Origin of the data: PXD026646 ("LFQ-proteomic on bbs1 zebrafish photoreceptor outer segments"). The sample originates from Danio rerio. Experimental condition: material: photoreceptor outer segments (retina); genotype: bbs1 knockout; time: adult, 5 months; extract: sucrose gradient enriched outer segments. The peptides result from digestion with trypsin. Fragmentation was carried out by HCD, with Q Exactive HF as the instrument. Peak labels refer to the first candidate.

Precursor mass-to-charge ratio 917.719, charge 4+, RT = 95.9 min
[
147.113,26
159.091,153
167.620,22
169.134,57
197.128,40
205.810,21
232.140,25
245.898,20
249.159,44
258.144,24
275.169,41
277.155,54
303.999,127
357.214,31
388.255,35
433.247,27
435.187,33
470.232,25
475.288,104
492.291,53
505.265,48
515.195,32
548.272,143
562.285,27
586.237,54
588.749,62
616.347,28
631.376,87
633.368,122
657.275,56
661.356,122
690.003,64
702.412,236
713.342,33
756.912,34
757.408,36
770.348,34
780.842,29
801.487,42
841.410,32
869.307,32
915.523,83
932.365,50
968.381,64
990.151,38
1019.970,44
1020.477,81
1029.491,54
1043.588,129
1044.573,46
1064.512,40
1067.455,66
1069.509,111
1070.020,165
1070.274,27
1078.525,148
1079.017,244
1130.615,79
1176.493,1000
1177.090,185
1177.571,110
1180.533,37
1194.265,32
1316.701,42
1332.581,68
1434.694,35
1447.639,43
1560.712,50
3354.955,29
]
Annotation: 147.113 (y1 +K), 275.169 (y2 +Q), 388.255 (y3 +L), 475.288 (y4 +S), 631.376 (y6 +GV), 702.412 (y7 +A), 801.487 (y8 +V), 915.523 (y9 +N), 1043.588 (y11 +GA), 1130.615 (y12 +S), 1316.701 (y13 +W), 756.912 (y15++ +PV), 492.291 (b5), 1078.525 (b21++), 258.144 (y2-NH3), 1019.970 (b20-H2O++), 1020.477 (b20-NH3++), 1069.509 (b21-H2O++), 1070.020 (b21-NH3++), 357.214 (internal GVSL), 159.091 (imm. W), 757.408 (y15++ 13C)
Hits:
- LGIHASSFNGYILGEHGDTSVPVWSGANVAGVSLQK [90%]
Formula: C164H251N45O51
Theoretical neutral mass: 3666.8431 Da
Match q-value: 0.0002
Neutral mass: 3666.847 Da
Residues the ladder does not order: L1-A5, S6-V21, P22-V23, G26-A27, G31-V32